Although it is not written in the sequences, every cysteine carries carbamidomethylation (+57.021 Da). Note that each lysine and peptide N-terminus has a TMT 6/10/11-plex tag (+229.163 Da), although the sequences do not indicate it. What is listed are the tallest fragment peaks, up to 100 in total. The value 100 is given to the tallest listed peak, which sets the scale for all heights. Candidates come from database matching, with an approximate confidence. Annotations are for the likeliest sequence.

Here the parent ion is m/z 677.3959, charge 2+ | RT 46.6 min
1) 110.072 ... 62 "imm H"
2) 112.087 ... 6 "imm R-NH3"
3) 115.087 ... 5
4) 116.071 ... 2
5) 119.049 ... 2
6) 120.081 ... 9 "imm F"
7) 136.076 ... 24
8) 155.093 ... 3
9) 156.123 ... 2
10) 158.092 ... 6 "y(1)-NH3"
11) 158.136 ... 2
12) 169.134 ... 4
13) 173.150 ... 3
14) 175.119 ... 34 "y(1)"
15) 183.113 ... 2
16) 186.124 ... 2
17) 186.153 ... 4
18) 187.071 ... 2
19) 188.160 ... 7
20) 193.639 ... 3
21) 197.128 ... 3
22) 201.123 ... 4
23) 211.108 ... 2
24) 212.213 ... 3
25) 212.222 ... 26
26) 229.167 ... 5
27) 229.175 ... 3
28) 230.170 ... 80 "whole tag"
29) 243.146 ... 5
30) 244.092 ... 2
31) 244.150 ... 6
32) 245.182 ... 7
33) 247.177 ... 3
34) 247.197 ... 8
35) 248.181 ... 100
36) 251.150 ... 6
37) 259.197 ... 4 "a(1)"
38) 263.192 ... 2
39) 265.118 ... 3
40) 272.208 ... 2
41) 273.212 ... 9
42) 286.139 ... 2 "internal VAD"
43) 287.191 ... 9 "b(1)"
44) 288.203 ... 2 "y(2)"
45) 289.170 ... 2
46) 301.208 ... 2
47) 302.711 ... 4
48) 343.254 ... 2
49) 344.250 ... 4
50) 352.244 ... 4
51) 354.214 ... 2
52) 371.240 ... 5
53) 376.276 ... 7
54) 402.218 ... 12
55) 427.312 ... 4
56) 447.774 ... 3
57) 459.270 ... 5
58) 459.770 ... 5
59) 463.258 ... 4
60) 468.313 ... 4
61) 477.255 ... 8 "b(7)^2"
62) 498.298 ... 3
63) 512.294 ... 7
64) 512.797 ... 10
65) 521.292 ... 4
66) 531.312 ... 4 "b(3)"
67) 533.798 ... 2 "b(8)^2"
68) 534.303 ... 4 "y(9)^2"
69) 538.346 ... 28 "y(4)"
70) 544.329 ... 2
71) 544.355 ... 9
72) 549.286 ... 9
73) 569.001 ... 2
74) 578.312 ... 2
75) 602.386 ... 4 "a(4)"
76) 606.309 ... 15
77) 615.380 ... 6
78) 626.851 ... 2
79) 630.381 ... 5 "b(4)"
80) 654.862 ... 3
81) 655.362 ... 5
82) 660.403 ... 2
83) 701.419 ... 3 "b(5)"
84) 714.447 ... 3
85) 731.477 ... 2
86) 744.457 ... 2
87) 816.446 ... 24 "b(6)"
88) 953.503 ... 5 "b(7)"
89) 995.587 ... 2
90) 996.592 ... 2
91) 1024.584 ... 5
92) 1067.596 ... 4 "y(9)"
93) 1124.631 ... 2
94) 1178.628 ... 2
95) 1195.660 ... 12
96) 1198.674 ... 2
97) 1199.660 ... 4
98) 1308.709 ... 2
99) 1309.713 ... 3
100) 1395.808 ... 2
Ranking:
1) GPFVADHLLR | secure
Monoisotopic mass: 1352.7768 Da
Cleavages seen: 8 of 9
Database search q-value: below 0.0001
Protein's organism: Synechococcus elongatus
Measured neutral mass: 1352.777 Da
Residues whose order the peaks leave open: P2-F3

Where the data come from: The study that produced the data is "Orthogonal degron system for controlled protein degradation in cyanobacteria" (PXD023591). Material from Synechococcus elongatus PCC 7942 = FACHB-805 was analysed. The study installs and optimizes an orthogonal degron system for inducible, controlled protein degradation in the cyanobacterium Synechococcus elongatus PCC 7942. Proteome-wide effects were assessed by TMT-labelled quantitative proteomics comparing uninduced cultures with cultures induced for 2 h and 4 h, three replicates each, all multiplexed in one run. Sample conditions: strain: PCC 7942; method: TMT labelling, nanoLC-MS/MS Q Exactive HF-X, HCD DDA; mixed conditions: uninduced, 2 h induced, 4 h induced degron system (3 replicates each). Proteins were subjected to digestion with trypsin.